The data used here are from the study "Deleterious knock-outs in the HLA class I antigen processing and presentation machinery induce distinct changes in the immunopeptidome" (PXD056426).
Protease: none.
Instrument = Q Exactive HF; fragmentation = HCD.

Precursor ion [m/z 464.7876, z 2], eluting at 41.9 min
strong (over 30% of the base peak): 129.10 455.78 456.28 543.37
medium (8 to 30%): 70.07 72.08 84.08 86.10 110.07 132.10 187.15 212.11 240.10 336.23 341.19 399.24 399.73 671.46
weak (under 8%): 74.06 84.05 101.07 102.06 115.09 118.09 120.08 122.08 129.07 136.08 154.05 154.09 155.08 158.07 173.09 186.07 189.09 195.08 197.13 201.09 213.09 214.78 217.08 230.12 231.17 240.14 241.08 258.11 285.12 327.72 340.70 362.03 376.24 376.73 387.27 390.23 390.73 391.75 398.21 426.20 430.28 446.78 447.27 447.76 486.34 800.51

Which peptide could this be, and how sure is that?
QEKGVRVL
Probability: 0.99

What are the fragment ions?
72.08 imm(V)
84.05 imm(E-H2O)
84.08 imm(K-NH3)
86.10 imm(L/I)
101.07 a1
102.06 imm(E)
132.10 y1
230.12 a2
231.17 y2
240.10 b2-H2O
241.08 b2-NH3
258.11 b2
327.72 y6-NH3^2+
336.23 y6^2+
340.70 b6-H2O^2+
341.19 b6-NH3^2+
387.27 y3
390.23 b7-H2O^2+
390.73 b7-NH3^2+
391.75 y7-H2O^2+
399.24 b7^2+
426.20 b4-NH3
455.78 precursor-H2O^2+
456.28 precursor-NH3^2+
486.34 y4
543.37 y5
671.46 y6
800.51 y7

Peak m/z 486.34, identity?
m/z 486.34, ion y4, the last 4 residues (VRVL), charge 1+.

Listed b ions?
b2 and b7.

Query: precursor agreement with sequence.
Calc. m/z 464.7824, error +11.3 ppm.

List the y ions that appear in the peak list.
y1, y2, y3, y4, y5, y6 and y7.